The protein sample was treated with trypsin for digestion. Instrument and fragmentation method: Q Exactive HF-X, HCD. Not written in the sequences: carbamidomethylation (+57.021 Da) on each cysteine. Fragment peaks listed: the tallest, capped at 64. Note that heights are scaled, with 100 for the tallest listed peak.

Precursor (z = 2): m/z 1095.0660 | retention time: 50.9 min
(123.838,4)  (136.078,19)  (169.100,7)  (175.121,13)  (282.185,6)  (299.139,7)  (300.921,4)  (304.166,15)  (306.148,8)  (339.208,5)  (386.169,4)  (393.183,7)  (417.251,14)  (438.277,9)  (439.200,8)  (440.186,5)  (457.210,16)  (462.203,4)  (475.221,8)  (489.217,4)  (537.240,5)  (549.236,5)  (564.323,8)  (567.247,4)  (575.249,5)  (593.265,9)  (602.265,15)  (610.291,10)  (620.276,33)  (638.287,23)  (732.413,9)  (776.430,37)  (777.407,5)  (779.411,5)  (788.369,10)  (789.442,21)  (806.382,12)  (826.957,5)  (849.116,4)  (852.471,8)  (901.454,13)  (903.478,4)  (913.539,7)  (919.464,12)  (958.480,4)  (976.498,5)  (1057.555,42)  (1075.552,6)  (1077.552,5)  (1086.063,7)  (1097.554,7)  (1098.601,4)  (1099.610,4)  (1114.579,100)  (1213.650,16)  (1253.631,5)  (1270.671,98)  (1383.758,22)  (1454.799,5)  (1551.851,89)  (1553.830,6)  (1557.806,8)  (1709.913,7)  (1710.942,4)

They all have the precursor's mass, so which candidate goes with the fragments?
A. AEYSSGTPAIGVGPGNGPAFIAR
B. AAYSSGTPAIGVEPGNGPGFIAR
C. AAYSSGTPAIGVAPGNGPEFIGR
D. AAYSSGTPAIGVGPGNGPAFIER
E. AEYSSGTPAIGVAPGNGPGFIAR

D
How many b and y ions match? 1 for A, 17 for B, 17 for C, 23 for D and 1 for E.

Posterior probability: 99%
Fragment annotation: 175.121 is y1, 304.166 is y2, 417.251 is y3, 564.323 is y4, 732.413 is y6, 789.442 is y7, 903.478 is y8, 1057.555 is y10, 1114.579 is y11, 1213.650 is y12, 1270.671 is y13, 1383.758 is y14, 1454.799 is y15, 1551.851 is y16, 776.430 is y16^2, 826.957 is y17^2, 1709.913 is y18, 306.148 is b3, 393.183 is b4, 537.240 is b6, 638.287 is b7, 806.382 is b9, 919.464 is b10, 976.498 is b11, 1075.552 is b12, 1097.554 is y11-NH3, 462.203 is b5-H2O, 620.276 is b7-H2O, 788.369 is b9-H2O, 901.454 is b10-H2O, 958.480 is b11-H2O, 610.291 is a7, 1086.063 is precursor-H2O^2, 169.100 is int. PA, 282.185 is int. PAI, 339.208 is int. PAIG, 438.277 is int. PAIGV, 136.078 is immonium Y